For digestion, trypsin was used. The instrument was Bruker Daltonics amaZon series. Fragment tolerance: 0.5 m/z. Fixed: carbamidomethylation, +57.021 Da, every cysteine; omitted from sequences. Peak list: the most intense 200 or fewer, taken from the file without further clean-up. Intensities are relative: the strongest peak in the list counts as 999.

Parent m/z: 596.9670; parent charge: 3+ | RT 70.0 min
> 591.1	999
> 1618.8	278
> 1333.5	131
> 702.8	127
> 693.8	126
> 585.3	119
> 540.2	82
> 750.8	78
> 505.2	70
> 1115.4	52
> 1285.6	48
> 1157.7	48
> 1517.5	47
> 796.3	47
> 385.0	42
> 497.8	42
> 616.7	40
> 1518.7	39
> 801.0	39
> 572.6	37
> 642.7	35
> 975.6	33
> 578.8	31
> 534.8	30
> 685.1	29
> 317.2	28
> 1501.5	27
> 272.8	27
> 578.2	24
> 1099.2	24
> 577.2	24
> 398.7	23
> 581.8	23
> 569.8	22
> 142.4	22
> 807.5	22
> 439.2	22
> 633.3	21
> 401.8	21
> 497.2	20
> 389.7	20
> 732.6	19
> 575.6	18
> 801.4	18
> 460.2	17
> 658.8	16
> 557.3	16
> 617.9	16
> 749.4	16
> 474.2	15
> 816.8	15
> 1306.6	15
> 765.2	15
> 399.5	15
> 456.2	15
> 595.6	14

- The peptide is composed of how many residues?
  Its length is 16 residues.

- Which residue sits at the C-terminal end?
  Arginine (R)

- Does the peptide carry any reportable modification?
  No.

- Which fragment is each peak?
  505.2: y4, 633.3: y5 +Q, 317.2: y5(2+), 796.3: y6 +Y, 398.7: y6(2+), 616.7: y10(2+), 1333.5: y11 +T, 702.8: y12(2+) +A, 1517.5: y13 +I, 1618.8: y14 +T, 385.0: b4, 456.2: b5 +A, 557.3: b6 +T, 578.8: b11(2+), 642.7: b12(2+) +Q, 801.0: y14-H2O(2+), 569.8: b11-H2O(2+), 540.2: y14(3+) or b6-NH3, 693.8: b13(2+) or y12-H2O(2+), 591.1: precursor-H2O(3+)

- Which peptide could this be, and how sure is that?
  #1 GITIATAHVEYQTDNR (0.99)

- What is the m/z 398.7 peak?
  That's y6(2+) at m/z 398.7, in other words the last 6 residues (YQTDNR), charge 2+.

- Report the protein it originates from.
  Elongation factor Tu (tuf, A0A975BGK9), residues 69 to 84.